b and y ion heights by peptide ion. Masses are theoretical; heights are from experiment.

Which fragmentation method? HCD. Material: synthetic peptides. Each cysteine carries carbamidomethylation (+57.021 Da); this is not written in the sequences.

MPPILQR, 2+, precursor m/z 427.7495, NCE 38
175.119 15 y1
229.101 3 b2
303.178 4 y2
313.703 15 y5(2+)
326.153 2 b3
362.229 12 y6(2+)
416.262 18 y3
529.346 15 y4
626.398 100 y5
723.451 17 y6

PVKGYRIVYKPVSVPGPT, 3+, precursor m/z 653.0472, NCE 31
120.066 3 y1
197.128 15 b2
217.118 75 y2
274.140 17 y3
325.223 3 b3
371.193 100 y4
470.261 2 y5
538.816 2 b9(2+)
602.864 5 b10(2+)
651.390 3 b11(2+)
700.924 6 b12(2+)
701.409 5 b6
744.440 8 b13(2+)
753.414 1 y8
788.448 2 y14(2+)
793.974 38 b14(2+)
814.493 2 b7
816.959 5 y15(2+)
842.501 1 b15(2+)
871.012 13 b16(2+)
881.007 9 y16(2+)
881.509 11 y9
913.562 5 b8
930.541 3 y17(2+)
1076.625 7 b9
1204.720 6 b10

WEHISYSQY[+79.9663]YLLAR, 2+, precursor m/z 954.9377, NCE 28
175.119 11 y1
246.156 8 y2
359.240 4 y3
453.188 77 b3
472.324 3 y4
566.272 25 b4
653.304 13 b5
797.377 76 y12(2+)
816.367 4 b6
878.417 13 y6
1093.508 35 y8
1256.571 26 y9
1343.603 100 y10
1456.687 26 y11
1593.746 5 y12

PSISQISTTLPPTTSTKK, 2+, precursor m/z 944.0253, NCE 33
147.113 6 y1
185.092 23 b2
275.208 5 y2
298.176 12 b3
385.208 10 b4
513.267 18 b5
564.335 6 y5
626.351 9 b6
713.383 27 b7
762.436 10 y7
859.488 100 y8
972.572 14 y9
1073.620 9 y10
1174.668 13 y11
1261.700 37 y12
1374.784 17 y13
1589.875 4 y15

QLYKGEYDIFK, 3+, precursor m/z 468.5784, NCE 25
147.113 34 y1
204.136 3 y3(2+)
242.150 6 b2
261.650 2 y4(2+)
294.181 44 y2
343.181 17 y5(2+)
360.190 3 b6(2+)
407.265 41 y3
436.213 2 y7(2+)
499.235 2 b8(2+)
500.261 54 y8(2+)
522.292 60 y4
581.793 100 y9(2+)
629.311 5 b10(2+)
638.335 20 y10(2+)
685.356 53 y5
719.372 1 b6
814.398 4 y6
871.420 44 y7
997.463 2 b8
999.515 4 y8

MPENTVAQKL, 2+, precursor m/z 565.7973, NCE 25
132.102 5 y1
229.101 3 b2
260.197 14 y2
358.143 5 b3
388.255 3 y3
451.751 2 y8(2+)
459.293 11 y4
472.186 2 b4
500.277 100 y9(2+)
558.361 5 y5
573.234 4 b5
659.409 4 y6
672.302 7 b6
743.339 7 b7
773.452 8 y7
871.398 14 b8
902.494 12 y8
999.547 25 y9

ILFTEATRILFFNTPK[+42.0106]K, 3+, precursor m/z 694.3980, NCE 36
147.113 8 y1
227.175 48 b2
317.218 20 y2
414.271 100 y3
515.319 10 y4
629.362 10 y5
739.430 7 y12(2+)
776.430 9 y6
803.951 20 y13(2+)
854.475 29 y14(2+)
923.499 7 y7
928.009 56 y15(2+)
932.520 22 b8
984.551 8 y16(2+)
1036.583 7 y8

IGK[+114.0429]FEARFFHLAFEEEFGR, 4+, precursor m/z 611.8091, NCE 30
171.113 11 b2
175.119 9 y1
232.140 13 y2
379.209 22 y3
413.251 9 b3
449.903 22 b10(3+)
457.206 10 y7(2+)
487.598 14 b11(3+)
508.251 32 y4
511.277 37 b12(3+)
560.300 9 b13(3+)
585.958 9 y14(3+)
603.314 20 b14(3+)
605.822 15 b9(2+)
637.294 51 y5
646.328 13 b15(3+)
674.352 100 b10(2+)
677.995 11 y16(3+)
689.362 5 b5
730.893 19 b11(2+)
758.708 28 y17(3+)
766.337 33 y6
777.715 88 y18(3+)
904.468 5 b14(2+)
913.405 78 y7
942.955 5 y15(2+)
984.442 49 y8
1016.489 11 y16(2+)
1097.526 14 y9
1210.637 6 b9

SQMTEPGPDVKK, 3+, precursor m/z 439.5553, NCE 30
147.113 14 y1
216.098 63 b2
275.208 13 y2
293.682 20 y5(2+)
322.192 2 y6(2+)
347.138 8 b3
370.719 54 y7(2+)
374.276 17 y3
435.240 1 y8(2+)
448.186 6 b4
485.764 3 y9(2+)
489.303 9 y4
551.284 6 y10(2+)
577.229 6 b5
586.356 32 y5
643.377 32 y6
740.430 100 y7
869.473 8 y8
970.520 8 y9